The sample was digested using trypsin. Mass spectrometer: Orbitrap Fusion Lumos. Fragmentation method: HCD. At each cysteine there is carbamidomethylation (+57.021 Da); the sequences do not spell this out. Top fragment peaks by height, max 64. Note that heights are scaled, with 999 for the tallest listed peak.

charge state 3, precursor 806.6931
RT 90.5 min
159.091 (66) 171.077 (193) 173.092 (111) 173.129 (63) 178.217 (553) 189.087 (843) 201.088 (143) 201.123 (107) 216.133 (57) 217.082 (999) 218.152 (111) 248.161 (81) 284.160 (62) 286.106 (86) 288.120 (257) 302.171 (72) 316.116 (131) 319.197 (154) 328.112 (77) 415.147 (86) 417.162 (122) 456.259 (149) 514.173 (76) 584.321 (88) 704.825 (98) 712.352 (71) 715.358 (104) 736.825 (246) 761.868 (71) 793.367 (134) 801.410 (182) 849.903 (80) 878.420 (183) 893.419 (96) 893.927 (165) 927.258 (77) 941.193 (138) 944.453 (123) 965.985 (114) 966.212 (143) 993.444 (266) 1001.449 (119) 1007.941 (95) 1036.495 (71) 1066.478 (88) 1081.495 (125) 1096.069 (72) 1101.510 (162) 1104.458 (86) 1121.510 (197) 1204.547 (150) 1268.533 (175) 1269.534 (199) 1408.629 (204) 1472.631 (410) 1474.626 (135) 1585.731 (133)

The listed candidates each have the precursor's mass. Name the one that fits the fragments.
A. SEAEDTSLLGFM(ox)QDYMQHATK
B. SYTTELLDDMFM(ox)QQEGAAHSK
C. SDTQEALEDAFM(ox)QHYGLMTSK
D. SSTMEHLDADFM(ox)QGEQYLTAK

A

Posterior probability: 99%
Explained peaks: 217.08 b2, 189.09 a2, 1472.63 y12, 993.44 y8, 288.12 b3, 736.83 y12(2+), 1408.63 y12-CH4SO, 1269.53 y10 isotope, 1121.51 y9, 878.42 y7, 1268.53 y10, 893.93 y15(2+) isotope, 1101.51 y19(2+), 319.20 y3, 1204.55 y10-CH4SO, 456.26 y4, 201.09 internal EA, 793.37 y13(2+), 1585.73 y13, 316.12 internal AED, 417.16 b4, 1001.45 y17(2+), 173.09 internal AT, 201.12 internal SL, 715.36 y6, 704.83 y12-CH4SO(2+), 893.42 y15(2+), 584.32 y5, 248.16 y2, 849.90 y14(2+), 514.17 b5-H2O, 302.17 y3-NH3, 173.13 internal SL-CO